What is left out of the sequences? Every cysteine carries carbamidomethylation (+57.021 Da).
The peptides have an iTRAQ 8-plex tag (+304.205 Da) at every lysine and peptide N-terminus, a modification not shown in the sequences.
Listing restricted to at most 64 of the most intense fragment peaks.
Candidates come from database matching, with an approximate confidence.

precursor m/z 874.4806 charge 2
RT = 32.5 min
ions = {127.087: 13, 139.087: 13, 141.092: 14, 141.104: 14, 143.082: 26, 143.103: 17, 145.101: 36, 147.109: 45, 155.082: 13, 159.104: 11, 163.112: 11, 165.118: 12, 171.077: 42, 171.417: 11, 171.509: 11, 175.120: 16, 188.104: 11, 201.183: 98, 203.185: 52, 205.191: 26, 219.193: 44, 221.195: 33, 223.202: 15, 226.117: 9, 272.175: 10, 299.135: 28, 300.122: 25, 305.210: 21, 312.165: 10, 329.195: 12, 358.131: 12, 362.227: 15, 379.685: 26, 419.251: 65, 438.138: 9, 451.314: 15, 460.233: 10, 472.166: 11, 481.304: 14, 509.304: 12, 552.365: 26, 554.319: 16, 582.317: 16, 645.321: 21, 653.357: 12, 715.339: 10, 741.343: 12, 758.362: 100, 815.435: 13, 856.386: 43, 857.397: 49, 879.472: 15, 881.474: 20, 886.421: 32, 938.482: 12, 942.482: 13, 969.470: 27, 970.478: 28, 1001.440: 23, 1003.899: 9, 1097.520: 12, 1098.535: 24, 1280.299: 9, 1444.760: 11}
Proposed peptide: NYCNIQVTK
Conf.: almost certain
Not ruled out: none close
Modified residues: only the fixed ones
Precursor mass error: -4.7 ppm
Bond coverage: 7 of 8
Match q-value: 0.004
Protein match: Coatomer subunit delta (ARCN1, A0A452G5I4)
Protein's organism: Capra hircus
Measured neutral mass: 1746.947 Da
Order not shown by the fragments: C3-N4
Fragment ions:
451.31  y1+ +K
552.37  y2+ +T
419.25  b1+ +N
582.32  b2+ +Y
856.39  b4+ +CN
969.47  b5+ +I
1097.52  b6+ +Q
554.32  a2+
305.21  cleaved tag
970.48  b5+ isotope

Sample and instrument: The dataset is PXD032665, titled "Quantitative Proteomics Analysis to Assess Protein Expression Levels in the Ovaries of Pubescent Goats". Taxon: Capra hircus. Peptides were generated by digestion with trypsin. Acquisition was done on Q Exactive HF.